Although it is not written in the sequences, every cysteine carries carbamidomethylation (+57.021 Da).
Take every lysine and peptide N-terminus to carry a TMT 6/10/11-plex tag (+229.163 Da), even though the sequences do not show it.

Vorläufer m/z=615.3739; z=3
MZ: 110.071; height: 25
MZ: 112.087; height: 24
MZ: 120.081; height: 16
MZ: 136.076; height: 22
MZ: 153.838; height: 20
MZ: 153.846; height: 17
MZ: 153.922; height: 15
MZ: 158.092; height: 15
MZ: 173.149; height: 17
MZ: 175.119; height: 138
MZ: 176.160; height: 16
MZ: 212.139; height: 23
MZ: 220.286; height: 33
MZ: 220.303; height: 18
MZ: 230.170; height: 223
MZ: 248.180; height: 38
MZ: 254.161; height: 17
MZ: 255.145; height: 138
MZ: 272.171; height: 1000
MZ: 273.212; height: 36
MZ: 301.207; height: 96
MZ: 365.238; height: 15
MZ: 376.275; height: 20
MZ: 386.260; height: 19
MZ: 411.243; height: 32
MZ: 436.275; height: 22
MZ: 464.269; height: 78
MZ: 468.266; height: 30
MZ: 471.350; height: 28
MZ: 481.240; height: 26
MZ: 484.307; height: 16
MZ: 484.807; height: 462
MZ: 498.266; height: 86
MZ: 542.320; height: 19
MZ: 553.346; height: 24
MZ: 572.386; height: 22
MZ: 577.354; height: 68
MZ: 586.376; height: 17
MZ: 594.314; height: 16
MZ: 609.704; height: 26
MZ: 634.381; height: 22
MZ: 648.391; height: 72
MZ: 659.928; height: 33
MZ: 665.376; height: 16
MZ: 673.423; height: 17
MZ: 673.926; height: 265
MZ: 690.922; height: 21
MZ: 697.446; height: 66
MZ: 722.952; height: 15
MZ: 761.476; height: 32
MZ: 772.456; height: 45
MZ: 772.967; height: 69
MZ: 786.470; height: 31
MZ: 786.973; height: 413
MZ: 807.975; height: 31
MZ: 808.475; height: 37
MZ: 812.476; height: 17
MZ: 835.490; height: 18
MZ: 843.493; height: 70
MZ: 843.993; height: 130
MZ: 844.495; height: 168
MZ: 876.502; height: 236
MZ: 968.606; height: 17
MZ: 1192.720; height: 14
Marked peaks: 112.087 R-NH3 immonium; 136.076 Y immonium; 158.092 y_1-NH3; 175.119 y_1; 230.170 intact tag; 254.161 y_2-H2O; 255.145 y_2-NH3; 272.171 y_2; 273.212 a_1; 301.207 b_1; 436.275 a_2; 464.269 b_2; 471.350 int. LK; 481.240 y_4-NH3; 484.807 y_6++; 498.266 y_4; 542.320 y_7++; 577.354 b_3; 586.376 int. DLK; 634.381 y_9++; 648.391 b_4; 673.926 b_8++; 690.922 y_10++; 697.446 int. LKPE; 761.476 b_5; 772.456 y_11++; 786.973 b_10++; 876.502 b_6; 968.606 y_6
Ranked matches:
* AYLALDLKPEPR	99%
Modifications: only the fixed ones; Mass error: +1.4 ppm; Explained intensity: 77%; Protein match: Type I-C CRISPR-associated protein Cas7/Csd2 (cas7c, A0ABX6NI78); Position in protein: 82-93

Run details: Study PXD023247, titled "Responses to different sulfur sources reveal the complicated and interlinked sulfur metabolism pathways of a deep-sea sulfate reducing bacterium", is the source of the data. The sample was taken from Oceanidesulfovibrio marinus. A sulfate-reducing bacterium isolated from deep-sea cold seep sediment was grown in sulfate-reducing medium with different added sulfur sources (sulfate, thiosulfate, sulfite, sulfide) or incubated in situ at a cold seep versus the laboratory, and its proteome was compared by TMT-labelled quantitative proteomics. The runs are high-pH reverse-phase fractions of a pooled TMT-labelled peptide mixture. Sample details: run type: fraction series; strain: CS1; material: cells. Digestion protease: trypsin. Acquisition: HCD on Q Exactive Plus.